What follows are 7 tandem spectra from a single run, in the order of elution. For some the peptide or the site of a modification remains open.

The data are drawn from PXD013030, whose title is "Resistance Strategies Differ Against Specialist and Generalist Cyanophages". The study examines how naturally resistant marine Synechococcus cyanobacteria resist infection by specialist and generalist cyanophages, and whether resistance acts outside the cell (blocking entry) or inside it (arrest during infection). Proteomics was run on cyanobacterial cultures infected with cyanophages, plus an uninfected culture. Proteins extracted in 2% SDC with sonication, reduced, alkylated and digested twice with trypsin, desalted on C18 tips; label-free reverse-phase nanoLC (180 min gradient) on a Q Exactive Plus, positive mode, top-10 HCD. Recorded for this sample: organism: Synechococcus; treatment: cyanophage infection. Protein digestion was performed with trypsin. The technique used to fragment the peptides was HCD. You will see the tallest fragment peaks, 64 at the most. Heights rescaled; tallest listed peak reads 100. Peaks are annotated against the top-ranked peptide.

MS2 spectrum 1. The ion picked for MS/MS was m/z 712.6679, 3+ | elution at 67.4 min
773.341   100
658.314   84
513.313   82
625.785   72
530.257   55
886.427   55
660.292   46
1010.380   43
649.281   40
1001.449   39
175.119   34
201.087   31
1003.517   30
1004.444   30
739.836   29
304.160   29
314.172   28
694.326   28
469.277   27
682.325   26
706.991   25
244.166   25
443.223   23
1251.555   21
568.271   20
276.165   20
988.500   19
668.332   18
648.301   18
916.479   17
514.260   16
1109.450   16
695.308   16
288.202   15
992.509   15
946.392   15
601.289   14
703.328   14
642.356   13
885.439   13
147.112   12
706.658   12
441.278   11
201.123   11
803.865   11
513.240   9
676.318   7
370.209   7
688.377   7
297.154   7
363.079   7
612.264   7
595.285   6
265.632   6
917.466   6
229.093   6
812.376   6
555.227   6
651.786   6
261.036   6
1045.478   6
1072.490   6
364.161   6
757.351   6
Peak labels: no assignments
What it could be: unknown
Observed mass: 2134.982 Da

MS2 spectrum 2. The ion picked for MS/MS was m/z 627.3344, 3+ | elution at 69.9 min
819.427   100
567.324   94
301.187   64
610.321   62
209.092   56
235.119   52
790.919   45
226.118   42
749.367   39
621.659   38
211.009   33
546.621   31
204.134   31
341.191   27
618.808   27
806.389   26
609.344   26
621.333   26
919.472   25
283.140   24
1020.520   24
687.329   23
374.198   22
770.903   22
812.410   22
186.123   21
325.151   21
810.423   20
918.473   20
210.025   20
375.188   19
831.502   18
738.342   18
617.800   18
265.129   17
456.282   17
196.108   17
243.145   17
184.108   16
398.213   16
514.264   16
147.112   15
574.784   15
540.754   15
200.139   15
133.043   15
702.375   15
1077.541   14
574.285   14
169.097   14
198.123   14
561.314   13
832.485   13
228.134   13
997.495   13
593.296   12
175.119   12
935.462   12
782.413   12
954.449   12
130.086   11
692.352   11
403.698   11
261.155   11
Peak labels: no assignments
What it could be: no reliable match
Observed mass: 1878.981 Da

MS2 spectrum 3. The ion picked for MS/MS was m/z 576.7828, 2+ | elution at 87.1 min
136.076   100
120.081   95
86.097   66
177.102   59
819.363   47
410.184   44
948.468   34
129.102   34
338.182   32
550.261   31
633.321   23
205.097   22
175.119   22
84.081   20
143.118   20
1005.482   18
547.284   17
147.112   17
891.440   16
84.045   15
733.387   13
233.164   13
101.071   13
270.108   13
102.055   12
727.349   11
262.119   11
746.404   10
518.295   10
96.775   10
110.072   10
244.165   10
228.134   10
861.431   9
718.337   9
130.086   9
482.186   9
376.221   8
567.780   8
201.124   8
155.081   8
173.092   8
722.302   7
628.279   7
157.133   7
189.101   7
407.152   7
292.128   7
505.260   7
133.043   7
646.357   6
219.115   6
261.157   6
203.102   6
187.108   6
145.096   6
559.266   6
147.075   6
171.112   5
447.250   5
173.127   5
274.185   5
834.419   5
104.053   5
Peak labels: 84.045 Imm-E-H2O | 102.055 Imm-E | 120.081 Imm-F | 175.119 y1+ | 177.102 a1+ | 205.097 b1+ | 262.119 b2+ | 547.284 y5+ | 567.780 prec-H2O++ | 646.357 y6+ | 733.387 y7+ | 834.419 y8+ | 891.440 y9+ | 948.468 y10+
What it could be:
1. [Carbamidomethyl]-FGGTSVGSVER (possible)
Observed mass: 1151.551 Da

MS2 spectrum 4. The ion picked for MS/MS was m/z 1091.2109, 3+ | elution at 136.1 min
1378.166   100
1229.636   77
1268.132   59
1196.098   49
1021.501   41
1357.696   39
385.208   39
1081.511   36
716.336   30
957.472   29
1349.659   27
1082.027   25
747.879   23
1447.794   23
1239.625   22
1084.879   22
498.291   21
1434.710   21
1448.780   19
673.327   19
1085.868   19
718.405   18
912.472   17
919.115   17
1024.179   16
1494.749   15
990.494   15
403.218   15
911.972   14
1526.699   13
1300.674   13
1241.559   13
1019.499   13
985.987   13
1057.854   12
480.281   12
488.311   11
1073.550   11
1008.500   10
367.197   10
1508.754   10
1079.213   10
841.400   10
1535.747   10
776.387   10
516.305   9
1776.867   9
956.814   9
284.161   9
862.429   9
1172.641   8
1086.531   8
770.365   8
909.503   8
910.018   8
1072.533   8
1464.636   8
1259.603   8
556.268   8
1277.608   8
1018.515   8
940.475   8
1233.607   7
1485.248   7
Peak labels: 284.161 b3-H2O+ | 385.208 b4-H2O+ | 403.218 b4+ | 488.311 a5+ | 498.291 b5-H2O+ | 516.305 b5+ | 716.336 b14-H2O++ | 718.405 y6+ | 747.879 y14++ | 862.429 b9-H2O+ | 911.972 y18++ | 912.472 y18++ iso1 | 1019.499 y9+ | 1082.027 y21-H2O++ | 1229.636 y11+ | 1277.608 b26++ | 1300.674 y12+ | 1357.696 y13+ | 1494.749 y14+
What it could be:
1. VTTTIGYGSPNK[Carboxymethyl]GDTAGVHGAPLGEDETVLTR (unlikely)
Observed mass: 3270.611 Da

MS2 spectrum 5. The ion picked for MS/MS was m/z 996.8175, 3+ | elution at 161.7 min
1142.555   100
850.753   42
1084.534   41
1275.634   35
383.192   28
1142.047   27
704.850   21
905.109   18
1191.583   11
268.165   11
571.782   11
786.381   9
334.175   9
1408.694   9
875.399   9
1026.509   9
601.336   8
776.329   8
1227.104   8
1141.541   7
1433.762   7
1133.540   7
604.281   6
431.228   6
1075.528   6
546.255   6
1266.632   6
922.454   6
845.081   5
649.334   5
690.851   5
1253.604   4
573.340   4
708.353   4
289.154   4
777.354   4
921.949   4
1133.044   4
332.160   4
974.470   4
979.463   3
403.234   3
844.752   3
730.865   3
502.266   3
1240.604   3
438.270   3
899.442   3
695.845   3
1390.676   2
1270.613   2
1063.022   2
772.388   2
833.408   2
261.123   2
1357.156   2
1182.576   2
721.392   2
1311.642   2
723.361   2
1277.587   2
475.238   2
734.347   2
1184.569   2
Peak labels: no assignments
What it could be: none found
Observed mass: 2987.431 Da

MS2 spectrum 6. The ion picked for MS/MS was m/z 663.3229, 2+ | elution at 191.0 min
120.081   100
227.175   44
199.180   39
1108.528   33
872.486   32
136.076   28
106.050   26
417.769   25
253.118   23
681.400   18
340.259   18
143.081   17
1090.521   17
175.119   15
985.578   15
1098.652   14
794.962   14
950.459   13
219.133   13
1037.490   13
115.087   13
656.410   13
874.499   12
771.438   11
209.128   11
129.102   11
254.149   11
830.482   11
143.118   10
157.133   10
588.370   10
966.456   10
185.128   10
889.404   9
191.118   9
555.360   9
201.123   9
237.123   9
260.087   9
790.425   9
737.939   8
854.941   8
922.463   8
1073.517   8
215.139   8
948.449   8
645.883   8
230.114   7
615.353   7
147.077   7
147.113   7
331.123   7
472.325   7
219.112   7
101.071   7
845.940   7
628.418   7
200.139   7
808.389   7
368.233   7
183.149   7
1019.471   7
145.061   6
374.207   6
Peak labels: 106.050 y1+ | 120.081 Imm-F | 136.076 Imm-Y | 145.061 b2+ | 253.118 y2+ | 260.087 b3+ | 331.123 b4+ | 374.207 internal-PYL | 889.404 b9+ | 1073.517 b11+
What it could be:
1. SGDALANPYLAFS (likely)
Observed mass: 1324.631 Da

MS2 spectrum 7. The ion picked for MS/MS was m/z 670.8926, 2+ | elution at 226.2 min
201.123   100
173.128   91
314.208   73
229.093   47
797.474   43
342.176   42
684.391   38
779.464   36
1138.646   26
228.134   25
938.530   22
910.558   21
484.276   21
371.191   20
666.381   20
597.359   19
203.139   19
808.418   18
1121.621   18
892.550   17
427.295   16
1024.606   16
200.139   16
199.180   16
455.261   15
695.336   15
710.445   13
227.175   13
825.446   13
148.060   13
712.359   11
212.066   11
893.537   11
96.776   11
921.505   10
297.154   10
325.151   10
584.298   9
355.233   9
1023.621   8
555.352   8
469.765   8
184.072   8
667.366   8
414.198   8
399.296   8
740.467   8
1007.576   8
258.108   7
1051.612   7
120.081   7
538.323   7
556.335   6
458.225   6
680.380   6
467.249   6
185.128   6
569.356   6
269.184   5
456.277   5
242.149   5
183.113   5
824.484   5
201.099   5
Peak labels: 173.128 a2+ | 183.113 b2-H2O+ | 185.128 y2-H2O+ | 199.180 internal-LI-CO | 200.139 internal-IN-CO | 201.099 internal-NN-CO | 201.123 b2+ | 203.139 y2+ | 227.175 internal-LI | 228.134 internal-IN | 229.093 internal-NN | 242.149 internal-IQ | 258.108 internal-QE | 314.208 b3+ | 342.176 internal-INN | 355.233 internal-LIQ | 371.191 internal-IQE | 399.296 a4+ | 414.198 y4-NH3+ | 427.295 b4+ | 455.261 internal-LINN | 484.276 internal-LIQE | 538.323 b5-NH3+ | 555.352 b5+ | 666.381 b6-H2O+ | 667.366 b6-NH3+ | 684.391 b6+ | 779.464 b7-H2O+ | 797.474 b7+ | 892.550 b8-H2O+ | 893.537 b8-NH3+ | 910.558 b8+ | 1007.576 b9-NH3+ | 1024.606 b9+ | 1121.621 b10-NH3+ | 1138.646 b10+
What it could be:
1. TVLIQELINNIA (confident)
Modified residues: none
Share of listed intensity explained: 75%
Observed mass: 1339.771 Da
Cleavage: one end was not made by the enzyme